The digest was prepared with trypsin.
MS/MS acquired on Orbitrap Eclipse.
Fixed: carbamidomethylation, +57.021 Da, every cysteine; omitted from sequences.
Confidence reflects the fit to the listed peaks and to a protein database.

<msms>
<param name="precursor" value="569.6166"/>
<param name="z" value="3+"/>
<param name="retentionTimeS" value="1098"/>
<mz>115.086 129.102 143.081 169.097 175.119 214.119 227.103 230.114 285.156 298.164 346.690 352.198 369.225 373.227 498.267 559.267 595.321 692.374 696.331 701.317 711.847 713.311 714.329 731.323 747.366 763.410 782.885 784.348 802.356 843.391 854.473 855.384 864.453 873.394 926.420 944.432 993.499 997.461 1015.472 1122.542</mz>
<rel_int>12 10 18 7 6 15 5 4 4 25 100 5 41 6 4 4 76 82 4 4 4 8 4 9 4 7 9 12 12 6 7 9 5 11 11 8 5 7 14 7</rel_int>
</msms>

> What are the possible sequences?
AAAAGDKEETAPPEPPR
Match probability: 0.99
Alternative assignments: none close

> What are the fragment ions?
115.086 is a2 | 143.081 is b2 | 169.097 is AP internal | 175.119 is y1 | 214.119 is b3 | 227.103 is PE internal | 285.156 is b4 | 298.164 is y5(2+) | 346.690 is y6(2+) | 352.198 is y3-NH3 | 369.225 is y3 | 498.267 is y4 | 595.321 is y5 | 692.374 is y6 | 696.331 is b8-H2O | 711.847 is y13(2+) | 747.366 is y14(2+) | 763.410 is y7 | 782.885 is y15(2+) | 843.391 is b9 | 864.453 is y8 | 926.420 is b10-H2O | 944.432 is b10 | 993.499 is y9 | 997.461 is b11-H2O | 1015.472 is b11 | 1122.542 is y10

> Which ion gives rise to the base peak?
Peak m/z 346.690 -> y6(2+): the last 6 residues (PPEPPR), charge 2+.